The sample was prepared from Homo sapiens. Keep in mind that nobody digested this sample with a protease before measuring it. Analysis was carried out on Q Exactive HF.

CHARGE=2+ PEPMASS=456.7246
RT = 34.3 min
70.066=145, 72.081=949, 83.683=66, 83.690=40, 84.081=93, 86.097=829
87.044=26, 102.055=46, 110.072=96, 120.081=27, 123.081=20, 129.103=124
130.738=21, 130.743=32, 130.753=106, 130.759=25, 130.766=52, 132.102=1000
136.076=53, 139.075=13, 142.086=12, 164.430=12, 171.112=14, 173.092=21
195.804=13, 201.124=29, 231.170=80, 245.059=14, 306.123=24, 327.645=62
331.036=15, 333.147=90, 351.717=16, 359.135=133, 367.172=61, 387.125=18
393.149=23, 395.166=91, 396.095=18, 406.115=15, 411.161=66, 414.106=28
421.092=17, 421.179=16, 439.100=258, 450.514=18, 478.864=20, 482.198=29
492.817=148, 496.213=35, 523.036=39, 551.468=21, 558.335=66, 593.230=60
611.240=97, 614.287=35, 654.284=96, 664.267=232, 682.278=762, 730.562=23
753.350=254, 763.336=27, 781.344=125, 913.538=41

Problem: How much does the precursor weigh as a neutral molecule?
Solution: M = (m/z − 1.00728) × 2 = 911.435 Da.

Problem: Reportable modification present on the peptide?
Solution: None.

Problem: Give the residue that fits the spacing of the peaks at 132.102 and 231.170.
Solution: The separation is 99.068, consistent with valine (V) at residue mass 99.068.

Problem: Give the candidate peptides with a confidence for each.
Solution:
1. TAGHDEAVL (confident)

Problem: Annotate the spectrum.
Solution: imm. V 72.081, imm. L/I 86.097, imm. E 102.055, imm. H 110.072, y1 132.102, internal AV 171.112, b2 173.092, y2 231.170, b6++ 306.123, b4 367.172, b5 482.198, b6-H2O 593.230, b6 611.240, a7 654.284, b7-H2O 664.267, b7 682.278, a8 753.350, b8-H2O 763.336, b8 781.344

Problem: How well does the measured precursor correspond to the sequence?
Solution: The theoretical m/z is 456.7247, which gives an error of -0.2 ppm.

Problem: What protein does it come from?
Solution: VPS10 domain-containing receptor SorCS2 (SORCS2, Q96PQ0), residues 857 to 865.

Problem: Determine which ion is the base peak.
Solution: For m/z 132.102, the assignment is y1: the last residue (L), charge 1+.